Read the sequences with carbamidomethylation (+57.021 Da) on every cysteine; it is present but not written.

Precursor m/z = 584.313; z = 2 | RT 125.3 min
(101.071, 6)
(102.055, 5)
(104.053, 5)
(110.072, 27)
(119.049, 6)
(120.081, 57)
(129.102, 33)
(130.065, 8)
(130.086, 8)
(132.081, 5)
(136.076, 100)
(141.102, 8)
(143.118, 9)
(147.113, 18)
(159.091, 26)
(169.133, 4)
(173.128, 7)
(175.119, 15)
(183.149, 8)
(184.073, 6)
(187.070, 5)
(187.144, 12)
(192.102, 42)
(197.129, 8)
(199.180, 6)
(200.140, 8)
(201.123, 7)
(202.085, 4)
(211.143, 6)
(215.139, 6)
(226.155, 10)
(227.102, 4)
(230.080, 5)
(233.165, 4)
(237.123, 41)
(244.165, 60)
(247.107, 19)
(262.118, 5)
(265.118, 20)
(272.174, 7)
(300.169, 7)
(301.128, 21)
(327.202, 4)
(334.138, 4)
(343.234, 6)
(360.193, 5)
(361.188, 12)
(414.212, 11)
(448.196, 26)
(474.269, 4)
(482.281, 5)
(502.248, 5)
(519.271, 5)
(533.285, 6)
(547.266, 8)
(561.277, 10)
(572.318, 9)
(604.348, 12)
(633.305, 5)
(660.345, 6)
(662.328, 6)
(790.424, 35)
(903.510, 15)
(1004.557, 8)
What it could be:
* YTIWNFVPK [almost certain, 99%]
Elemental formula: C59H82N12O13 | Matched intensity: 70% | Backbone bonds with an ion: 7 of 8 | Source protein: Phospholipid-transporting ATPase IF (Atp11b, Q6DFW5) | Measured neutral mass: 1166.611 Da | Residues whose order the peaks leave open: N5-F6
Peak annotations: 120.081 is immonium F, 129.102 is y1-H2O, 130.086 is y1-NH3, 136.076 is immonium Y, 147.113 is y1, 159.091 is immonium W, 169.133 is int. VP-CO, 187.144 is int. TI-CO, 197.129 is int. VP, 215.139 is int. TI, 226.155 is y2-H2O, 237.123 is a2, 244.165 is y2, 247.107 is b2-H2O, 262.118 is int. NF, 265.118 is b2, 272.174 is int. IW-CO, 300.169 is int. IW, 301.128 is int. WN, 343.234 is y3, 360.193 is b3-H2O, 361.188 is int. NFV, 414.212 is int. IWN, 448.196 is int. WNF, 547.266 is int. WNFV, 561.277 is int. IWNF, 604.348 is y5, 790.424 is y6, 903.510 is y7, 1004.557 is y8

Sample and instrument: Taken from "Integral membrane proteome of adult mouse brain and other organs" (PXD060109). Origin (species): Mus musculus. Recorded for this sample: genotype: wild type; material: intestine; extract: integral membrane fraction (carbonate-extracted); time: adult. The protein sample was treated with trypsin for digestion.